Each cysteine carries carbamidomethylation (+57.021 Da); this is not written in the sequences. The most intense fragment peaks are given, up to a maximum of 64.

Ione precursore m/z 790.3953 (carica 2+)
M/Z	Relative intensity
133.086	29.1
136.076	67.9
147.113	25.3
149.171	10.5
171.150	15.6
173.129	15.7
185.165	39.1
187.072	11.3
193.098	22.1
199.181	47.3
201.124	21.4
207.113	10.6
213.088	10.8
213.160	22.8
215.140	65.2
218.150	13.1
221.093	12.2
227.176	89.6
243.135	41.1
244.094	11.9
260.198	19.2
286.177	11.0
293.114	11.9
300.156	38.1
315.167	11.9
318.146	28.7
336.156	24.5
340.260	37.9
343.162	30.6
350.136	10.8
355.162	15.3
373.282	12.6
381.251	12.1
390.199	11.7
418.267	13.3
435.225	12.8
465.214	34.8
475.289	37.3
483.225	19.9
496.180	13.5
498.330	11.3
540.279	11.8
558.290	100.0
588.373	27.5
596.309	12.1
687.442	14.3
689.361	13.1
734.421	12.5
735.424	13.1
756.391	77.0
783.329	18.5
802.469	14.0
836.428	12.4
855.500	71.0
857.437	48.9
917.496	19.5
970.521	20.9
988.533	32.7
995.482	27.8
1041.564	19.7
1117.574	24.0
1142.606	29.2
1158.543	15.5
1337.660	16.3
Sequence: IEGYEADDVLGSLAK
Confidence: secure, 99%
Alternatives: nothing close
PTMs: none
Formula: C69H110N16O26
Calculated monoisotopic mass: 1578.7777 Da
Precursor mass error: -1.1 ppm
Source protein: DNA polymerase I (polA, D5RBN6)
Position in protein: 104-118
Stretches of unproven order: I1-E2, S12-L13
Peak assignments: y(1) (147.11) | y(2) (218.15) | y(4) (418.27) | y(5) (475.29) | y(6) (588.37) | y(7) (687.44) | y(8) (802.47) | y(9) (917.50) | y(10) (988.53) | y(11) (1117.57) | y(13) (1337.66) | b(2) (243.14) | b(3) (300.16) | y(2)-NH3 (201.12) | y(10)-H2O (970.52) | a(2) (215.14) | internal EGY (350.14) | Y immonium (136.08)

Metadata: Source species: Fusobacterium nucleatum subsp. nucleatum ATCC 23726. Experimental condition: strain: ATCC 23726; material: cells; genome: NZ_CP028109.1. Digestion protease: trypsin. Data were collected with HCD fragmentation on Orbitrap Fusion.